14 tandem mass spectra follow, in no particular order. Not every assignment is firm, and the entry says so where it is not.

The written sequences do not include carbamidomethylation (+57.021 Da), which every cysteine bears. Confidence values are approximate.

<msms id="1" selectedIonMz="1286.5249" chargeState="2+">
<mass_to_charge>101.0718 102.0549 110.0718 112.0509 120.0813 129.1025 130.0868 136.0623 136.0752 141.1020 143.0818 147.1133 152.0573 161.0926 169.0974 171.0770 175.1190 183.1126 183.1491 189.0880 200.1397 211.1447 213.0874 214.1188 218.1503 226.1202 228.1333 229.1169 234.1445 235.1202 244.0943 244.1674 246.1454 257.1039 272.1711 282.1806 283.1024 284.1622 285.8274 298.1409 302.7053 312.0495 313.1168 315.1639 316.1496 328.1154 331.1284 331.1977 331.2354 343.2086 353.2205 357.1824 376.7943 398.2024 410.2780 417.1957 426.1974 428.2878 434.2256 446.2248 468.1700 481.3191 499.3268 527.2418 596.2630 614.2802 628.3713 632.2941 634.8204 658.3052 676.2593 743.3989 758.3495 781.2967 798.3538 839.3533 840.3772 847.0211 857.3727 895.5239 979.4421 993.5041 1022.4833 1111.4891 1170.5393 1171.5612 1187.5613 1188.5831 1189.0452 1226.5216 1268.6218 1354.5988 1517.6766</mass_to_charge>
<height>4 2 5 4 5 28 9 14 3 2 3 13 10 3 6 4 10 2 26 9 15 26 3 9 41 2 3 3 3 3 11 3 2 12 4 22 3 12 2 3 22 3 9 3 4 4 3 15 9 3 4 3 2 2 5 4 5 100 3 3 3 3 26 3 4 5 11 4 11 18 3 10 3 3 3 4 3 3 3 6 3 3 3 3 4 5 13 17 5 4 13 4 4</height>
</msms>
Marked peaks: {"147.1133": "y1", "218.1503": "y2", "331.2354": "y3", "428.2878": "y4", "499.3268": "y5", "628.3713": "y6", "743.3989": "y7", "189.0880": "b2", "417.1957": "b4", "632.2941": "b6", "1022.4833": "b9", "129.1025": "y1-H2O", "130.0868": "y1-NH3", "200.1397": "y2-H2O", "410.2780": "y4-H2O", "171.0770": "b2-H2O", "284.1622": "b3-H2O", "527.2418": "b5-H2O", "614.2802": "b6-H2O", "161.0926": "a2", "282.1806": "int. APL", "298.1409": "int. EAP", "313.1168": "int. DQS-H2O", "315.1639": "int. SIN", "316.1496": "int. SID", "331.1284": "int. DQS", "353.2205": "int. APLA", "357.1824": "int. IDQ", "101.0718": "imm Q", "102.0549": "imm E", "136.0752": "imm Y"}
Possible identities:
1) TSIDQSINYKDDS[Phospho]S[Phospho]DDEAPLAK, probable
Chemical formula: C100H160N26O49P2
Measured neutral mass: 2571.035 Da

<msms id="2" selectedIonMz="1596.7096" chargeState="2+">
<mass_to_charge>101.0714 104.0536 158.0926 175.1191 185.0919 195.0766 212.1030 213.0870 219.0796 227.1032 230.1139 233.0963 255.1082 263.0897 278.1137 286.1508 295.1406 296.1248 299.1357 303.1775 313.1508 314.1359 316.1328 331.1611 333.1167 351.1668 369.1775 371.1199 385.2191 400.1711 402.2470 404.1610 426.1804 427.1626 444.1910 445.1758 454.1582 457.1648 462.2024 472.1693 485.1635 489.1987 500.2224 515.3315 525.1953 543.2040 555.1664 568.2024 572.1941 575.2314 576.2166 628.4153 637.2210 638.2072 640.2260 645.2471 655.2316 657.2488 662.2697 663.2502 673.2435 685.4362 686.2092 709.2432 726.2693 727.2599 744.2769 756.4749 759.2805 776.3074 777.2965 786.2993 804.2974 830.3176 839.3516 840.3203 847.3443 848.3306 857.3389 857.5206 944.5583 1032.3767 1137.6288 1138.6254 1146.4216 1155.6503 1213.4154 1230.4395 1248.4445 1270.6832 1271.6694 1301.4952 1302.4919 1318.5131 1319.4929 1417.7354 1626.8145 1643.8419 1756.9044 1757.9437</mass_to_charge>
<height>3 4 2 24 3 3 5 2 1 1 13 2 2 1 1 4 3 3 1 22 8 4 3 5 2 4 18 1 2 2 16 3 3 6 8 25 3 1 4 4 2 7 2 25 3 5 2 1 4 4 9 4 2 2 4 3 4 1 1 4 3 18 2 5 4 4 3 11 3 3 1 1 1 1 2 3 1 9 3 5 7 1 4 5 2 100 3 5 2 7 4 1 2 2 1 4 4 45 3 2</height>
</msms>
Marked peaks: none made
Possible identities: none found
Measured neutral mass: 3191.405 Da

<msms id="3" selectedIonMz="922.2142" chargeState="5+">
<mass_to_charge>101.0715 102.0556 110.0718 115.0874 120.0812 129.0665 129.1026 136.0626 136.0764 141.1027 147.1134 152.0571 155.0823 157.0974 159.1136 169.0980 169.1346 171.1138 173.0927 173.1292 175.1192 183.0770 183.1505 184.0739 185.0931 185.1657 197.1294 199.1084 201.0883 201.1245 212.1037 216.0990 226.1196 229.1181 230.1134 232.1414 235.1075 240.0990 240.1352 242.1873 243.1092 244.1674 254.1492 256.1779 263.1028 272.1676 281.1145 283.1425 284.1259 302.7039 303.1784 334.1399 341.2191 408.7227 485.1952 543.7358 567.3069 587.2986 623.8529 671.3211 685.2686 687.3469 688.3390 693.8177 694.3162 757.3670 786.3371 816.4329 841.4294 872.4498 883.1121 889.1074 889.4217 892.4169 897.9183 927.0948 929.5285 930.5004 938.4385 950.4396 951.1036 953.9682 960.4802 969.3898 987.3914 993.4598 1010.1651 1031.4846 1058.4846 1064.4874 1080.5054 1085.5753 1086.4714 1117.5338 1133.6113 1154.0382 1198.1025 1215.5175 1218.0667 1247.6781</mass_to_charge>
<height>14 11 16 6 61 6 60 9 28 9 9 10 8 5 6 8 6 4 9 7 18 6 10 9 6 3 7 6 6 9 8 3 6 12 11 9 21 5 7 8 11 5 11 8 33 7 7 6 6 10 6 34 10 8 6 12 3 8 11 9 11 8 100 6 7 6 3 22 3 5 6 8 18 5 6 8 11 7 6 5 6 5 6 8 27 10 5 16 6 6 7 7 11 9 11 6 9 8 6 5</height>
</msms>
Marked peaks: none made
Possible identities: unassigned
Measured neutral mass: 4606.035 Da

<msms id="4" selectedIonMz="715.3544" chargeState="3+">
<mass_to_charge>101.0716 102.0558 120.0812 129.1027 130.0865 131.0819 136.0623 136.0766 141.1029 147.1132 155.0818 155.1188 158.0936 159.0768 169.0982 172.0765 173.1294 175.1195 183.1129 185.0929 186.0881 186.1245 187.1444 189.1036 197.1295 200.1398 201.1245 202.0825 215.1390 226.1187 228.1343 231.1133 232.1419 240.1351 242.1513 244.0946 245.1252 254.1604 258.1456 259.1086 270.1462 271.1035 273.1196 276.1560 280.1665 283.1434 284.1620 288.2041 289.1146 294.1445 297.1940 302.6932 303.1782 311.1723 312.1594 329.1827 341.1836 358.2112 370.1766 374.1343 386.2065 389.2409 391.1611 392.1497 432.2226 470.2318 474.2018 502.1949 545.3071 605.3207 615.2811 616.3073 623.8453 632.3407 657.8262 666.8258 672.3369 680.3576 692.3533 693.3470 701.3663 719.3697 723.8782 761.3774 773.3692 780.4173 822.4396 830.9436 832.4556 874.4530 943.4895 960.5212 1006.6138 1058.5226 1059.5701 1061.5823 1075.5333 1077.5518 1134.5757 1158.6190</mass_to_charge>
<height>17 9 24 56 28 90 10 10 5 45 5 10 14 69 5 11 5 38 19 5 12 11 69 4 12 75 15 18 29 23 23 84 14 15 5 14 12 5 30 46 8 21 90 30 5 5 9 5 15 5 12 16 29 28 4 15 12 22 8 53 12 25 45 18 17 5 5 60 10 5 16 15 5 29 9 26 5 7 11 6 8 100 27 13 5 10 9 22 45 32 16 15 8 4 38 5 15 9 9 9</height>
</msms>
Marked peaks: {"147.1132": "y1", "276.1560": "y2", "389.2409": "y3", "605.3207": "y5", "692.3533": "y6", "672.3369": "y12++", "159.0768": "b2", "273.1196": "b3", "386.2065": "b4", "129.1027": "y1-H2O", "130.0865": "y1-NH3", "258.1456": "y2-H2O", "761.3774": "y7-H3PO4", "874.4530": "y8-H3PO4", "1059.5701": "y10-H3PO4", "680.3576": "y13-H3PO4++", "723.8782": "y14-H3PO4++", "780.4173": "y15-H3PO4++", "830.9436": "y16-H3PO4++", "470.2318": "b5-NH3", "131.0819": "a2", "245.1252": "a3", "358.2112": "a4", "271.1035": "int. SNS-H2O", "289.1146": "int. SNS", "311.1723": "int. NIT-H2O", "329.1827": "int. NIT", "102.0558": "imm E", "693.3470": "y6 M+1"}
Possible identities:
1) SANITISNSVGKLS[Phospho]SSEIEK, likely
2) SANITISNSVGKLSS[Phospho]SEIEK, unlikely
Measured neutral mass: 2143.041 Da

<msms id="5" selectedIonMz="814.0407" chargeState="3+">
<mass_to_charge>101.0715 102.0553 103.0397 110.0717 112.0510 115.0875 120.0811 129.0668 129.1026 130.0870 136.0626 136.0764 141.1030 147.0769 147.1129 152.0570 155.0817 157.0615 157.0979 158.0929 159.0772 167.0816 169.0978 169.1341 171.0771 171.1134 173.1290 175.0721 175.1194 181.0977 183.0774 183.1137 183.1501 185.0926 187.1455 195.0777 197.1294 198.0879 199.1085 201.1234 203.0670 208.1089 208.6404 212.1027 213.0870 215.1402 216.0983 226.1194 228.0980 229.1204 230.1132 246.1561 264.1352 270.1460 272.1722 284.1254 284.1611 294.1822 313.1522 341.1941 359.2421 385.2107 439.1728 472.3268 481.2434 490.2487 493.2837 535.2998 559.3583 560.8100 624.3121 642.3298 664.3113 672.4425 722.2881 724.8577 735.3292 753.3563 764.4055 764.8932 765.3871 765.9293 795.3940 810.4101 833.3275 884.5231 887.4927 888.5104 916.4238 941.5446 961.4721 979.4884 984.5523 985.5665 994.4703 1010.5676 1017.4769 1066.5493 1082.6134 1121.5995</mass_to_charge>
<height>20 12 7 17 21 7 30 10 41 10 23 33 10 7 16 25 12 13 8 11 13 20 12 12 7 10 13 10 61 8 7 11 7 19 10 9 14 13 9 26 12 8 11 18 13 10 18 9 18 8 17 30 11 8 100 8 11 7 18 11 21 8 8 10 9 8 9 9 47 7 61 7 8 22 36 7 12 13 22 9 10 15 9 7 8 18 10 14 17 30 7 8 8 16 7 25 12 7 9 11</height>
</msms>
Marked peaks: none made
Possible identities: unidentified
Measured neutral mass: 2439.100 Da

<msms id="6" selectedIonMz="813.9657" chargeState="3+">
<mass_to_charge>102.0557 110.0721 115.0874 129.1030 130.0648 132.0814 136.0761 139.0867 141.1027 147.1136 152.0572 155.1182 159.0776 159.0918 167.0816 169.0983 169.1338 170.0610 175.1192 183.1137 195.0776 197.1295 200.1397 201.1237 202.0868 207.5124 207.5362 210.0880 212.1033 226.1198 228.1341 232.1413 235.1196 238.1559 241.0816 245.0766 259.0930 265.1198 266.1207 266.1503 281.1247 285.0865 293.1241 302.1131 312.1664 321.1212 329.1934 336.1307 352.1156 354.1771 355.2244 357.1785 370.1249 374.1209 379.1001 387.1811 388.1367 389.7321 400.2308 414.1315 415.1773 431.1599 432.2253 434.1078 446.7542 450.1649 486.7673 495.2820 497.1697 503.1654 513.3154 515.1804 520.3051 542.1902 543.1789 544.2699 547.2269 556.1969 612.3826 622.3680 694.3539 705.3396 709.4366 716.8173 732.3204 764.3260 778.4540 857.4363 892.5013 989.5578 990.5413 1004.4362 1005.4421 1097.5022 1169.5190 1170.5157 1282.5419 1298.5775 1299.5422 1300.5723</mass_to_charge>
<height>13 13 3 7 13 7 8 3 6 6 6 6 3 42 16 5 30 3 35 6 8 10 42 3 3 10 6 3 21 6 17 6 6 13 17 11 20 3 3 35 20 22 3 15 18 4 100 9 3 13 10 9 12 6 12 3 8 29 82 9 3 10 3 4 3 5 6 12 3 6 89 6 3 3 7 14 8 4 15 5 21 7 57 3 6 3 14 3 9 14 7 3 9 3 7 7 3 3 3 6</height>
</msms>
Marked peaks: {"175.1192": "y1", "232.1413": "y2", "329.1934": "y3", "400.2308": "y4", "513.3154": "y5", "612.3826": "y6", "709.4366": "y7", "355.2244": "y7++", "544.2699": "y10++", "302.1131": "b2", "431.1599": "b3", "312.1664": "y3-NH3", "778.4540": "y8-H3PO4", "389.7321": "y8-H3PO4++", "892.5013": "y9-H3PO4", "446.7542": "y9-H3PO4++", "989.5578": "y10-H3PO4", "495.2820": "y10-H3PO4++", "542.1902": "b4-H2O", "141.1027": "int. AP-CO", "169.0983": "int. AP", "169.1338": "int. PV-CO", "197.1295": "int. PV", "212.1033": "int. PN", "226.1198": "int. APG", "241.0816": "int. EE-H2O", "245.0766": "int. DE", "259.0930": "int. EE", "370.1249": "int. EEE-H2O", "374.1209": "int. DEE", "379.1001": "int. PNS[Phospho]", "388.1367": "int. EEE", "503.1654": "int. DEEE", "102.0557": "imm E", "159.0918": "imm W"}
Possible identities:
1) WDEEEEES[Phospho]S[Phospho]APNS[Phospho]PVLAPGR with an M+1 precursor, confident
Chemical formula: C93H142N25O46P3
Measured neutral mass: 2438.875 Da (M+1 peak)

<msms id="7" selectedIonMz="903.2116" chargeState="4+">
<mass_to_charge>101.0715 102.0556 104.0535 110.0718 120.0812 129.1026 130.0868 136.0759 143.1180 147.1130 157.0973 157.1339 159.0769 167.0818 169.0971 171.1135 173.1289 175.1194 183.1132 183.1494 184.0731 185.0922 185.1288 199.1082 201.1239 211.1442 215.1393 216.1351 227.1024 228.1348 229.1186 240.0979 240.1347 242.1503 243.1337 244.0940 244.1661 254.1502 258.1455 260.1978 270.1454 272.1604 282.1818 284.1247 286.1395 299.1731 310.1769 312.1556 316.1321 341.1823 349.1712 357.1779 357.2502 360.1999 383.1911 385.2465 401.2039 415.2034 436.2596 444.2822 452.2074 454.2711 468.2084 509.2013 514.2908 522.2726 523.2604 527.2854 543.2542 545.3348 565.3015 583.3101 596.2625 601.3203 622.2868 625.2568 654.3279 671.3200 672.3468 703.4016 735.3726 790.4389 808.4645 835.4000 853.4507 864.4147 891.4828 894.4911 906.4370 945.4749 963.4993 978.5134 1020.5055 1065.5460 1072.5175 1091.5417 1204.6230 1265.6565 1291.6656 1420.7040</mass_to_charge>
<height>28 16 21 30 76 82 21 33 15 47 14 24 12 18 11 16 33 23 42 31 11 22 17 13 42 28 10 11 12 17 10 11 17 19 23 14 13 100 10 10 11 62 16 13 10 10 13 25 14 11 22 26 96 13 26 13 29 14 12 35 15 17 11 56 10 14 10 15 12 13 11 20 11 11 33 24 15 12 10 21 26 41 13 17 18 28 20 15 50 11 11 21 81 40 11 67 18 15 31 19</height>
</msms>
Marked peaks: none made
Possible identities: no confident match
Measured neutral mass: 3608.817 Da

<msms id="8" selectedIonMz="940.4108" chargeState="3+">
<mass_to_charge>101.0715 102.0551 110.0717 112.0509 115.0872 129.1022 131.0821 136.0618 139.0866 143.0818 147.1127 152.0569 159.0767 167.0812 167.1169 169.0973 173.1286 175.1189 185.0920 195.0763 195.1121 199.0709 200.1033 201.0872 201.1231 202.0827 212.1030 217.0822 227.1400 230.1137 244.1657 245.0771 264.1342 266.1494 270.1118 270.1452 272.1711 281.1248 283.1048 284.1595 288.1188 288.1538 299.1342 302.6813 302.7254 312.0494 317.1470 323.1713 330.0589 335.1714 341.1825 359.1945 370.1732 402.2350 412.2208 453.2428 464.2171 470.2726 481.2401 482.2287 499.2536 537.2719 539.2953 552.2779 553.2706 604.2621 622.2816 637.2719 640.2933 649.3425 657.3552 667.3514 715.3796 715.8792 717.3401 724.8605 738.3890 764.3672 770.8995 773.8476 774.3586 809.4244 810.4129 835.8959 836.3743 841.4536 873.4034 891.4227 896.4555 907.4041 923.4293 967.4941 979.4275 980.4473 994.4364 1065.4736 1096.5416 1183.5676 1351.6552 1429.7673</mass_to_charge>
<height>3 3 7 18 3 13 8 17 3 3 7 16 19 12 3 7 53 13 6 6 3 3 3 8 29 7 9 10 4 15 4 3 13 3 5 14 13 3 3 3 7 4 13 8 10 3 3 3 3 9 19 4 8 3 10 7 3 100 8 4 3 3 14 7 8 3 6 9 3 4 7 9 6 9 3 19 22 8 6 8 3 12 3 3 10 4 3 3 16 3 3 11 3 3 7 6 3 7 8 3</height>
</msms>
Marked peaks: none made
Possible identities: unknown
Measured neutral mass: 2818.211 Da

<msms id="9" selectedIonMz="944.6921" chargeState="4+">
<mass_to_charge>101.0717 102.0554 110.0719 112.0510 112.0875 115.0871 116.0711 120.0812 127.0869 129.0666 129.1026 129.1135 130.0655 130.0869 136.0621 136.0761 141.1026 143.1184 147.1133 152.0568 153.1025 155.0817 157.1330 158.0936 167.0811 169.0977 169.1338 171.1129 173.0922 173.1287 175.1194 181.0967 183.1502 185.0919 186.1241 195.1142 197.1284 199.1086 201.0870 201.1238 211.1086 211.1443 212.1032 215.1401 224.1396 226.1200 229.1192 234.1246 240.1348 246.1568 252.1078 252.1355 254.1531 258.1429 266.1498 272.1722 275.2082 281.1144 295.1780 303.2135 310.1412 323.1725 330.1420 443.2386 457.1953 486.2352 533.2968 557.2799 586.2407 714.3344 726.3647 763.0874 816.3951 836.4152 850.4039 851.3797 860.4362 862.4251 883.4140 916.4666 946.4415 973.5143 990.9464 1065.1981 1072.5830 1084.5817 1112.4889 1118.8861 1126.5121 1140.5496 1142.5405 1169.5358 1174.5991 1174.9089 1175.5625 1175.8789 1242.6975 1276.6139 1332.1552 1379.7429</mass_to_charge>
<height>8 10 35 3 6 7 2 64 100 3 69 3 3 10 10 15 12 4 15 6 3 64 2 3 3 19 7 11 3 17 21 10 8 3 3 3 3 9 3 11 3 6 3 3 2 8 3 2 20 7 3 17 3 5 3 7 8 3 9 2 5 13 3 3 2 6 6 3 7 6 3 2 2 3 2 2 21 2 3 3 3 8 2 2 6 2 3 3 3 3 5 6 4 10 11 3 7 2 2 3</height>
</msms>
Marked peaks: none made
Possible identities: none found
Measured neutral mass: 3774.739 Da

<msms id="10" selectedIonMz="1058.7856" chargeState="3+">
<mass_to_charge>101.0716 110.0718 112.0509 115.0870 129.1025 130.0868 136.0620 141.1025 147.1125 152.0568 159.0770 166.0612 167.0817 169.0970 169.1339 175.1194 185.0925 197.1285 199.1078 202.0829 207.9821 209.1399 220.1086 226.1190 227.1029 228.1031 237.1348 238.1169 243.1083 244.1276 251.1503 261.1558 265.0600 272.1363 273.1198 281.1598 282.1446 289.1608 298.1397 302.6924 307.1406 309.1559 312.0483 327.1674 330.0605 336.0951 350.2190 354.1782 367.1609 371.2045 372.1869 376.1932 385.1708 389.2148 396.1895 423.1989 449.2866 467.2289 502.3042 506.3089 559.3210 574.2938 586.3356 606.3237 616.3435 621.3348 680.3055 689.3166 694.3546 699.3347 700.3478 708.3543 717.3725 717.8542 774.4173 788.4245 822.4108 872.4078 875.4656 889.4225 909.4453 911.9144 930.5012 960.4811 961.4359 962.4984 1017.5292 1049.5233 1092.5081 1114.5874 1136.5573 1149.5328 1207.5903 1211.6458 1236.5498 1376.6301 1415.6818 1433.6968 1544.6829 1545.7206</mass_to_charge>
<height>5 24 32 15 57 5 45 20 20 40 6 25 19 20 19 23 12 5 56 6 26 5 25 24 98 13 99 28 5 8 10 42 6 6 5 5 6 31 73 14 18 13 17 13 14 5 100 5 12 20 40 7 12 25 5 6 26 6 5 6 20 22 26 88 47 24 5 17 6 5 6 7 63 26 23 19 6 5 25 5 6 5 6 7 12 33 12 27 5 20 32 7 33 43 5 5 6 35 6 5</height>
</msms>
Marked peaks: none made
Possible identities: unassigned
Measured neutral mass: 3173.335 Da

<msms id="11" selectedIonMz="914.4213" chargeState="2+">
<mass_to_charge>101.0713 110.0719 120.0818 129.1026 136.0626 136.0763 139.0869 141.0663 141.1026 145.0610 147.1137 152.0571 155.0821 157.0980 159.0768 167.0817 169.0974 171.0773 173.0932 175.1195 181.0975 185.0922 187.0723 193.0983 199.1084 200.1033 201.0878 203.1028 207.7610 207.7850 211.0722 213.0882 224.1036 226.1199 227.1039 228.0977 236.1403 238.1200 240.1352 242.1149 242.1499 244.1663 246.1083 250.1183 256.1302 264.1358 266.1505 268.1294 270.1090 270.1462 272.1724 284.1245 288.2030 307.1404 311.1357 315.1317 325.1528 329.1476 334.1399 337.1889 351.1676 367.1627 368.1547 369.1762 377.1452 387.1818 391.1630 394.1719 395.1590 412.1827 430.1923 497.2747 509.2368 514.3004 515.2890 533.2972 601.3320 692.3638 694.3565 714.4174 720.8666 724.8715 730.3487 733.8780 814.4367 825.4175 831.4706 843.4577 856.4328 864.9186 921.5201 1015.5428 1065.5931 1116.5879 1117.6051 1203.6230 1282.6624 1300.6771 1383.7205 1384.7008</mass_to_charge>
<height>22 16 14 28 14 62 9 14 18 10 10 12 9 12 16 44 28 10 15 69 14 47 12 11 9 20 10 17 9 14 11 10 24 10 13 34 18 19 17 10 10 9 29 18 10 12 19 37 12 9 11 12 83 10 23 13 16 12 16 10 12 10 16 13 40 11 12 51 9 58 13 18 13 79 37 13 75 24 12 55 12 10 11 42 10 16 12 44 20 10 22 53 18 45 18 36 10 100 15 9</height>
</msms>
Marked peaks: {"175.1195": "y1", "288.2030": "y2", "514.3004": "y4", "601.3320": "y5", "714.4174": "y6", "843.4577": "y7", "1015.5428": "y9", "1116.5879": "y10", "1203.6230": "y11", "1300.6771": "y12", "145.0610": "b2", "246.1083": "b3", "497.2747": "y4-NH3", "1282.6624": "y12-H2O", "1383.7205": "y13-H3PO4", "692.3638": "y13-H3PO4++", "228.0977": "b3-H2O", "329.1476": "b4-H2O", "430.1923": "b5-H3PO4", "387.1818": "int. PSTT", "1117.6051": "y10 M+1", "1384.7008": "y13-H3PO4 M+1"}
Possible identities:
1) SGTTT[Phospho]PSTTAELSPEIR, probable
Chemical formula: C72H123N20O33P
Measured neutral mass: 1826.828 Da

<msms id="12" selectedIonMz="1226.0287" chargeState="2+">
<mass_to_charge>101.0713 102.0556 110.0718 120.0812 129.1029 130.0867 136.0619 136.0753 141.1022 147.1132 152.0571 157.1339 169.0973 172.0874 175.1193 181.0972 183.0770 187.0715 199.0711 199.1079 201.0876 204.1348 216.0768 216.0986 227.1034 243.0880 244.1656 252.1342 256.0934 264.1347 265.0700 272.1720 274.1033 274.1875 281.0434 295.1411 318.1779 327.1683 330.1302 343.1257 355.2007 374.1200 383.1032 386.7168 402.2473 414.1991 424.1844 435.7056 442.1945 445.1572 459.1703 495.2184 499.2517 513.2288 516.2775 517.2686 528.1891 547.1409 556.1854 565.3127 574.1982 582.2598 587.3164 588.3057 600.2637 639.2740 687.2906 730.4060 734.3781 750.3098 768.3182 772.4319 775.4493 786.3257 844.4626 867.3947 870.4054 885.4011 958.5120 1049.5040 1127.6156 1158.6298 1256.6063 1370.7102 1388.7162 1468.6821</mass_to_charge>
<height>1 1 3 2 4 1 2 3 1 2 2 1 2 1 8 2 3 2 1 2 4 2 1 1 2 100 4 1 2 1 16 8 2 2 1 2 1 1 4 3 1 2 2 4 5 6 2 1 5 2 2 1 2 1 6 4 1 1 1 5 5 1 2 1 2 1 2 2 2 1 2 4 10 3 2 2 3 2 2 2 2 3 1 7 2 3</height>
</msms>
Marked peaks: {"175.1193": "y1", "274.1875": "y2", "402.2473": "y3", "565.3127": "y4", "775.4493": "y6", "1256.6063": "y10", "1468.6821": "y12", "274.1033": "b3", "844.4626": "y7-H3PO4", "958.5120": "y8-H3PO4", "1158.6298": "y10-H3PO4", "1370.7102": "y12-H3PO4", "256.0934": "b3-H2O", "343.1257": "b4-H3PO4", "442.1945": "b5-H3PO4", "600.2637": "b7-H3PO4", "786.3257": "b9-H3PO4", "885.4011": "b10-H3PO4", "216.0986": "int. GTG", "101.0713": "imm Q", "102.0556": "imm E", "136.0753": "imm Y"}
Possible identities:
1) SGES[Phospho]VGTGEVPDSLNS[Phospho]PIYQVR, possible
2) SGESVGT[Phospho]GEVPDSLNS[Phospho]PIYQVR, unlikely
3) S[Phospho]GESVGTGEVPDSLNS[Phospho]PIYQVR, unlikely
Measured neutral mass: 2450.043 Da

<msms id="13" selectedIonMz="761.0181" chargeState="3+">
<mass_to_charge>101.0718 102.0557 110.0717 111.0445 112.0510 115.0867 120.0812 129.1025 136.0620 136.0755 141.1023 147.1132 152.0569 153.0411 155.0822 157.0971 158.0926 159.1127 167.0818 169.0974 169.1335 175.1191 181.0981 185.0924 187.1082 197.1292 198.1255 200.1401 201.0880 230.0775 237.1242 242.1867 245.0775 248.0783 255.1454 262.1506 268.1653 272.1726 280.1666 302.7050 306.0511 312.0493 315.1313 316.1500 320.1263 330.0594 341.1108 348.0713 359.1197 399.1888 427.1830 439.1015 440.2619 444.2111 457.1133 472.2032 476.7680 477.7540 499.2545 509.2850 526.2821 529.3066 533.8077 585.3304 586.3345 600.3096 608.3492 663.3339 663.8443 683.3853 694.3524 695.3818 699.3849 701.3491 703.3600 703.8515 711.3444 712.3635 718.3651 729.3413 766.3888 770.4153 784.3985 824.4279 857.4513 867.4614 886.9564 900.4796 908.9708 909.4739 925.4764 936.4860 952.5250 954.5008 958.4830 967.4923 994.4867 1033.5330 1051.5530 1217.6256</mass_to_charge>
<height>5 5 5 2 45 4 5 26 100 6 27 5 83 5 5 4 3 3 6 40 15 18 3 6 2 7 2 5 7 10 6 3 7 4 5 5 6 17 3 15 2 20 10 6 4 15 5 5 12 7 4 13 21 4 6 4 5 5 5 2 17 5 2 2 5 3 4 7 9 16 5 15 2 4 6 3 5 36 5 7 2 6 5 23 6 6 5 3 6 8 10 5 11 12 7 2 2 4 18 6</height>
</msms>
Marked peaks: none made
Possible identities: none found
Measured neutral mass: 2280.032 Da

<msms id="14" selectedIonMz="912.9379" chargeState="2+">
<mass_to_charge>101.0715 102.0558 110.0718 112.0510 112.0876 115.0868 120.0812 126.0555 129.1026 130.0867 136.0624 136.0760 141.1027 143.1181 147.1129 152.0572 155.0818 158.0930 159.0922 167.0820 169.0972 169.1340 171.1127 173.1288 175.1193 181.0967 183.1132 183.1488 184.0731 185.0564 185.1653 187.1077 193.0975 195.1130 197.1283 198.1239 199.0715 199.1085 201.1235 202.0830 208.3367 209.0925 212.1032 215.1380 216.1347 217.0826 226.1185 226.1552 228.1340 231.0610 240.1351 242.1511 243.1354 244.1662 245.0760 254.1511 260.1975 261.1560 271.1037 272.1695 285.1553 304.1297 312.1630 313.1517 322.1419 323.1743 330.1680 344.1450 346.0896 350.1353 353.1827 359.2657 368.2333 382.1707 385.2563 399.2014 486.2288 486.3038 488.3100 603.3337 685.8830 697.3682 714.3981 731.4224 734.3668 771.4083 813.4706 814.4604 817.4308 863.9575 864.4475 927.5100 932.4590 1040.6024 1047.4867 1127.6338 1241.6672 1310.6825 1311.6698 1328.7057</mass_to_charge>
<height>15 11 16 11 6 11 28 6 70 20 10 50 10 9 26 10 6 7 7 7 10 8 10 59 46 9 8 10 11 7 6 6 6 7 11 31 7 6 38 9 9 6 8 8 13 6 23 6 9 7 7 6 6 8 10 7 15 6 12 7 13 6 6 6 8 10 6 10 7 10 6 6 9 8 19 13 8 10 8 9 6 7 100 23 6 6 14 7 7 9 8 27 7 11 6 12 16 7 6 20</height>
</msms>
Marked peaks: {"175.1193": "y1", "385.2563": "y3", "486.3038": "y4", "714.3981": "y6", "813.4706": "y7", "927.5100": "y8", "1040.6024": "y9", "1127.6338": "y10", "1241.6672": "y11", "1328.7057": "y12", "202.0830": "b2", "158.0930": "y1-NH3", "368.2333": "y3-NH3", "697.3682": "y6-NH3", "1310.6825": "y12-H2O", "1311.6698": "y12-NH3", "184.0731": "b2-H2O", "185.0564": "b2-NH3", "271.1037": "b3-H3PO4", "399.2014": "b4-H3PO4", "486.2288": "b5-H3PO4", "863.9575": "p-H3PO4++", "112.0876": "imm R-NH3", "814.4604": "y7 M+1", "864.4475": "p-H3PO4++ M+1"}
Possible identities:
1) SNS[Phospho]KSNSINVPMTPIR, likely
2) S[Phospho]NSKSNSINVPMTPIR, unlikely
Measured neutral mass: 1823.861 Da

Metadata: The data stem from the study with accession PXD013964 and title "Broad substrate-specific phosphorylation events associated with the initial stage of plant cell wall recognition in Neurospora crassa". Species: Neurospora crassa. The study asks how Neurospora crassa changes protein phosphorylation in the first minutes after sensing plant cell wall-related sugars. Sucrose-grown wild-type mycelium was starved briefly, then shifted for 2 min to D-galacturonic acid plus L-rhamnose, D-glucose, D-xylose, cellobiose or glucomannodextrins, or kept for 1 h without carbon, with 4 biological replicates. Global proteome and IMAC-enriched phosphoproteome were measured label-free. MS/MS acquired on Q Exactive.